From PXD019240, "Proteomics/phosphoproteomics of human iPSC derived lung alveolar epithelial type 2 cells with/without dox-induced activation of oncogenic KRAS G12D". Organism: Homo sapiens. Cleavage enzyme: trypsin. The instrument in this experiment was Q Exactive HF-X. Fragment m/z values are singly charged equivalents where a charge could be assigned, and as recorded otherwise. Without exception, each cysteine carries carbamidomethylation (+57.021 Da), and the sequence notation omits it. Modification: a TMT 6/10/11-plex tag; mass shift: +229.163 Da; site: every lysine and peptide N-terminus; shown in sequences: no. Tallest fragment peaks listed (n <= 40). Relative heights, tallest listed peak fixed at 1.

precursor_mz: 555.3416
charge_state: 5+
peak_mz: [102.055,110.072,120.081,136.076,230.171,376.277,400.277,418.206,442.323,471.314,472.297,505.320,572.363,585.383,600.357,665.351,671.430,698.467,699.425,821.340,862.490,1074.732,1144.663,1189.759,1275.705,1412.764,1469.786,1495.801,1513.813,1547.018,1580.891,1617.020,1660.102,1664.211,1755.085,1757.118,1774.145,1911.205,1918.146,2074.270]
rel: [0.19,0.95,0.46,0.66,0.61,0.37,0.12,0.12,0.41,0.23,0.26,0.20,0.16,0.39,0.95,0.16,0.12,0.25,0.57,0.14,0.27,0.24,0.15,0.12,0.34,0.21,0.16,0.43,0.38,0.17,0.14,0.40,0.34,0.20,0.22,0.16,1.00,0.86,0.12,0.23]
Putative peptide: IGAEVYHNLKN[Deamidated]VIKEK (almost certain, 98%)
Mods: deamidation on N11; Formula: C116[13C]16H218N26[15N]4O33; Precursor mass error: -0.2 ppm; Bond coverage: 12 of 15; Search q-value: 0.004; Taxon: Homo sapiens
Fragment annotation:
102.055 imm. E
110.072 imm. H
136.076 imm. Y
230.171 intact tag
376.277 y1
400.277 b2
471.314 b3
505.320 y2
572.363 a4
600.357 b4
671.430 a5
699.425 b5
862.490 b6
1074.732 y5
1189.759 y6
1547.018 y7
1660.102 y8
1757.118 y9-17
1774.145 y9
1911.205 y10
2074.270 y11